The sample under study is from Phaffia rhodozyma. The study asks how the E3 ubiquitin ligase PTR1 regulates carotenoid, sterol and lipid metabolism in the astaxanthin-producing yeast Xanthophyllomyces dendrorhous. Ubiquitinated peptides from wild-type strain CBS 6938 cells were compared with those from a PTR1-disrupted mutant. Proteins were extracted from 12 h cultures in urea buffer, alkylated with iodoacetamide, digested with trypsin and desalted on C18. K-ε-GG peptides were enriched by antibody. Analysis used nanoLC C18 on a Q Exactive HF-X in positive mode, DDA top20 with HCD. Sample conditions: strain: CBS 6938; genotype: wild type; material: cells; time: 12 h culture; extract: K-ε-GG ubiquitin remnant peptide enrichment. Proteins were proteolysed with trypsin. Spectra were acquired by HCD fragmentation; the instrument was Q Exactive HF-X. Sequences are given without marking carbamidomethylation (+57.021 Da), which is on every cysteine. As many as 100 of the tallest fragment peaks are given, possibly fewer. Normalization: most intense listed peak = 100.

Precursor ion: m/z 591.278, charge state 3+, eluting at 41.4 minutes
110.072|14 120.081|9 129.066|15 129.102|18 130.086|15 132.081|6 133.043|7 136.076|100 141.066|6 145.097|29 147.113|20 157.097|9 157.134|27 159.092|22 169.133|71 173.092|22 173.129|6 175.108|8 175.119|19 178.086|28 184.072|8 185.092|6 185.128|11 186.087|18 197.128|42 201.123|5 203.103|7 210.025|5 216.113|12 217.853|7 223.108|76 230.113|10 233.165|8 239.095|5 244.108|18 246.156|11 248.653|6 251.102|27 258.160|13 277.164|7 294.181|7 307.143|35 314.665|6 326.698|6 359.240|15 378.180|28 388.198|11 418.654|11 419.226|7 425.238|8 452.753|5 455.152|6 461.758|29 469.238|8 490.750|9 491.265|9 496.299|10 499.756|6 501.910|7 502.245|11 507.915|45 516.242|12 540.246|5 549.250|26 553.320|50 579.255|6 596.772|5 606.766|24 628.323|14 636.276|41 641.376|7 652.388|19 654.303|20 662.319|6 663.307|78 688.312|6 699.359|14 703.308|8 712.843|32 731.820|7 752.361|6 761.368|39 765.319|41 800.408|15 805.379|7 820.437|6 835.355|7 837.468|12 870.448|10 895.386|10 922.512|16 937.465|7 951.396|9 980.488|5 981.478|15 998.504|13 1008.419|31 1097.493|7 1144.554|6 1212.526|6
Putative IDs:
* YSPVLDCHTAHIACK: 0.99
Mods: only the fixed ones
Chemical formula: C76H118N22O23S2
Intensity explained: 42%
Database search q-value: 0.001
Neutral mass: 1770.812 Da
Order not fixed by the main ion series: Y1-S2
Explained peaks: 147.113 is y1 | 307.143 is y2 | 378.180 is y3 | 491.265 is y4 | 628.323 is y5 | 314.665 is y5++ | 699.359 is y6 | 800.408 is y7 | 937.465 is y8 | 469.238 is y8++ | 1097.493 is y9 | 549.250 is y9++ | 1212.526 is y10 | 606.766 is y10++ | 663.307 is y11++ | 712.843 is y12++ | 761.368 is y13++ | 507.915 is y13+++ | 251.102 is b2 | 129.102 is y1-H2O | 130.086 is y1-NH3 | 540.246 is y9-H2O++ | 654.303 is y11-H2O++ | 752.361 is y13-H2O++ | 223.108 is a2 | 425.238 is PVLD internal | 110.072 is imm. H | 133.043 is imm. C(cam) | 136.076 is imm. Y